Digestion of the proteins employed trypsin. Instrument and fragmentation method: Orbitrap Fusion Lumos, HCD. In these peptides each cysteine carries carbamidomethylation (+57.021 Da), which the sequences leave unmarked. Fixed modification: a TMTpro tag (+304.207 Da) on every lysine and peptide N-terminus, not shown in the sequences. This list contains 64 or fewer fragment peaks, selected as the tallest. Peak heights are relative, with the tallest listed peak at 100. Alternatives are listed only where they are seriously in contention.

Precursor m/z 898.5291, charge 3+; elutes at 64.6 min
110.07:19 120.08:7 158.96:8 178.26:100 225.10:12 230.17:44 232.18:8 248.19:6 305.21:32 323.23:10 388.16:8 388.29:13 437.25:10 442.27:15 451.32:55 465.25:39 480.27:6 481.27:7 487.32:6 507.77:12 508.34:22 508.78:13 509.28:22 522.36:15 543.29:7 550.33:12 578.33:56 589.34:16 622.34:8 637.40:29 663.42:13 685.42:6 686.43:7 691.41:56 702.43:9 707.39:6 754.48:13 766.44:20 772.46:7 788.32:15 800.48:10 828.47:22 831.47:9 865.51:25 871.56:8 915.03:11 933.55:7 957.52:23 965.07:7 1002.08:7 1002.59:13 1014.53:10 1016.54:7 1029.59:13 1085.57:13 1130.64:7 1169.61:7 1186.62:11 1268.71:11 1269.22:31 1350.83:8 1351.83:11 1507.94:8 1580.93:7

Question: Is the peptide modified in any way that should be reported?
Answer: No modifications to list.

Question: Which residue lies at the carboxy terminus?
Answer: Residue: lysine (K).

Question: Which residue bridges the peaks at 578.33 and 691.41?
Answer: The gap equals 113.08 and corresponds to leucine or isoleucine (L/I), which has a residue mass of 113.08.

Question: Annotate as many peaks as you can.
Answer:
- y1 +K, 451.32
- y2 +W, 637.40
- y3 +E, 766.44
- y4 +V, 865.51
- y7 +PIK, 1507.94
- y7(2+), 754.48
- y11(2+), 933.55
- y12(2+) +H, 1002.08
- b1 +C, 465.25
- b2 +L, 578.33
- b3 +I, 691.41
- b4 +H, 828.47
- b5 +E, 957.52
- b6 +G, 1014.53
- b6(2+), 507.77
- b7 +A, 1085.57
- b7(2+), 543.29
- b8 +T, 1186.62
- b11(2+) +PIK, 915.03
- a1, 437.25
- a2, 550.33
- a3, 663.42
- a4, 800.48
- internal-PIKVE, 871.56
- Imm-H, 110.07
- cleaved tag, 305.21
- y12(2+) iso1, 1002.59

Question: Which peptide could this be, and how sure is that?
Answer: CLIHEGATPIKVEWK
Posterior probability: 99%
Next best: nothing close

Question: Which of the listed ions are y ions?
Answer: y1, y2, y3, y4, y7, y11 and y12.

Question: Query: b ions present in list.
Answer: b1, b2, b3, b4, b5, b6, b7, b8 and b11.

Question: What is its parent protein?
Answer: Basement membrane-specific heparan sulfate proteoglycan core protein (Hspg2, E9PZ16), residues 3040 to 3054.

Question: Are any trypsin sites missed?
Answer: The number of missed sites is 1: after K11.